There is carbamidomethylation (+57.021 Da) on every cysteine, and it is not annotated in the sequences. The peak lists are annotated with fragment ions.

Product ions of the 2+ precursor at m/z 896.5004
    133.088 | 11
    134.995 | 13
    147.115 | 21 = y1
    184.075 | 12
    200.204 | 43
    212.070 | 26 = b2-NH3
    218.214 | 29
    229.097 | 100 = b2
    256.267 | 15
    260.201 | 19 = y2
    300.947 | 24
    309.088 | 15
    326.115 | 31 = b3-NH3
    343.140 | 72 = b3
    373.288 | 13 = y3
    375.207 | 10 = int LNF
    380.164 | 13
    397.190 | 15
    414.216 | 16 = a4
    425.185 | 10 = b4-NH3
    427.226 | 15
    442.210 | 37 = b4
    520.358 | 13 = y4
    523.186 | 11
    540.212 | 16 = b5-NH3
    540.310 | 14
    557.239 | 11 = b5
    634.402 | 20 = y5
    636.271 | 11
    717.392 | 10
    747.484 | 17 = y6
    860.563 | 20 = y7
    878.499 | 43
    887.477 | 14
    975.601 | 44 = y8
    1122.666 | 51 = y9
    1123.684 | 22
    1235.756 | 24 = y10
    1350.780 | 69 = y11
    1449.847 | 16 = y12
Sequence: NNNVDLFDLLNFILK
ID confidence: 99%
Mods: none | Monoisotopic mass: 1790.9567 Da | Mass error: +16.5 ppm | Bonds covered: 13 of 14 | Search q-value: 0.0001 | Observed mass: 1790.986 Da | Stretches of unproven order: none

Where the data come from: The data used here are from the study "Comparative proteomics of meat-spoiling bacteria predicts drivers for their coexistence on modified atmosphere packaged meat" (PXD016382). The sample: material: bacterial cells; medium: meat simulation medium; time: exponential growth phase. The peptides come from proteins digested with trypsin. The instrument in this experiment was Q Exactive HF-X; ions were fragmented by HCD.